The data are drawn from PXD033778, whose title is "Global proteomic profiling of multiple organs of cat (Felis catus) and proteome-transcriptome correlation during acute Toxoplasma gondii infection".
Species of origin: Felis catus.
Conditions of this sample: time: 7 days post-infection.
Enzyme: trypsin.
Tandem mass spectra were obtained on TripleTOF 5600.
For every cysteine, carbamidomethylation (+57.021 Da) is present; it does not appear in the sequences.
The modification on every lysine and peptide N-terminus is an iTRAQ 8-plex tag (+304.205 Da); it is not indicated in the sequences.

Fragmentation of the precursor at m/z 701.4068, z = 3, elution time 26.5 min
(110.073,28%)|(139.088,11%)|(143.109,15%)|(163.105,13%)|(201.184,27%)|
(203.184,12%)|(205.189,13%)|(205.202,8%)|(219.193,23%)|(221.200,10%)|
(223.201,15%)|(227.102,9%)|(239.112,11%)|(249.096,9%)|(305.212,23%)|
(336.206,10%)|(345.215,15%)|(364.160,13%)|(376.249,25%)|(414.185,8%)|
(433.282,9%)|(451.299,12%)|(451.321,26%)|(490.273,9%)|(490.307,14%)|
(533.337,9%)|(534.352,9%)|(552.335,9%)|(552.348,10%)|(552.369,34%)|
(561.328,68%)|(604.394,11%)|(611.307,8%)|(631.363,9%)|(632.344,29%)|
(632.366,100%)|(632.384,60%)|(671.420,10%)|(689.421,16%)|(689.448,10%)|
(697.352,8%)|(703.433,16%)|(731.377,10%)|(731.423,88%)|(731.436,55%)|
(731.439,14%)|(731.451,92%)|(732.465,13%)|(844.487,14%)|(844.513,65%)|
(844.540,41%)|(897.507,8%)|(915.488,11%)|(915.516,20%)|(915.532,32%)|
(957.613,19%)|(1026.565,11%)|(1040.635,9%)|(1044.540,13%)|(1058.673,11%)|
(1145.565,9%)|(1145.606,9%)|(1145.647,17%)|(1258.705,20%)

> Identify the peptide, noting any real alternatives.
AGGAAVIITEPEHTK
Certainty: 99%

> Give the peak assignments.
110.07 immonium H, 227.10 internal EP, 239.11 internal HT, 305.21 intact tag, 336.21 y3-H2O^2, 345.22 y3^2, 364.16 internal PEH, 376.25 b1, 451.32 y1, 533.34 a4, 534.35 y2-H2O, 552.37 y2, 561.33 b4, 632.37 b5, 671.42 y3-H2O, 689.42 y3, 731.44 b6, 844.51 b7, 897.51 y5-H2O, 915.52 y5, 957.61 b8, 1026.57 y6-H2O, 1040.64 b9-H2O, 1145.61 y7, 1258.71 y8

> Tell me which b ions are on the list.
b1, b4, b5, b6, b7 and b8.

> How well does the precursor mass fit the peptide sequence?
Theory gives m/z 701.4070; the error is then -0.3 ppm.